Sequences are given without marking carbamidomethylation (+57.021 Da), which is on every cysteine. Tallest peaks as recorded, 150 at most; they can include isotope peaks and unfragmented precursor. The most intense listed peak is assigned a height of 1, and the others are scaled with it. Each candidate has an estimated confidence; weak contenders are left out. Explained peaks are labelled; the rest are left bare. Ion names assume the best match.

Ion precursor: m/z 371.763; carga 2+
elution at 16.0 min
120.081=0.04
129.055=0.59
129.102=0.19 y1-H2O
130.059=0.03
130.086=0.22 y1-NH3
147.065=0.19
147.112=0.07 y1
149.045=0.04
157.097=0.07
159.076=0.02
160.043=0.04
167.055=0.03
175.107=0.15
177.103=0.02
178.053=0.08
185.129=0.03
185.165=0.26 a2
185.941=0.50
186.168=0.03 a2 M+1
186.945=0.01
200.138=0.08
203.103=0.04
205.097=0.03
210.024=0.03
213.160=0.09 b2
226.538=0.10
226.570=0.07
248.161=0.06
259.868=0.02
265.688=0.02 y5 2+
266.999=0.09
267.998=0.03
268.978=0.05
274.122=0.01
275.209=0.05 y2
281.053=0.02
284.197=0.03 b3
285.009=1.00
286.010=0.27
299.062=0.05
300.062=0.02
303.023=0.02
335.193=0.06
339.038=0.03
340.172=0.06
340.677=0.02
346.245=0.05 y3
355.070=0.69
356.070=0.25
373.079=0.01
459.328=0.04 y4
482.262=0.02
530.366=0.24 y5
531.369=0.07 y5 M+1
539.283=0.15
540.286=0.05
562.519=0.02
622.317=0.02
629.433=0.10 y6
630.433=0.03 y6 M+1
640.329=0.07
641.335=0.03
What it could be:
* IVALAKK (confidence 99%)
Modifications: none | Elemental formula: C35H67N9O8 | Calculated monoisotopic mass: 741.5113 Da | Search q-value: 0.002 | Residues the ladder does not order: none

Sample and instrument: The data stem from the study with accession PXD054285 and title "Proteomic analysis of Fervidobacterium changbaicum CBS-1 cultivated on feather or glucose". Material from Fervidobacterium changbaicum was analysed. Experimental condition: strain: CBS-1; genome: CP026721. The digestion used trypsin. Acquired on Orbitrap Exploris 480.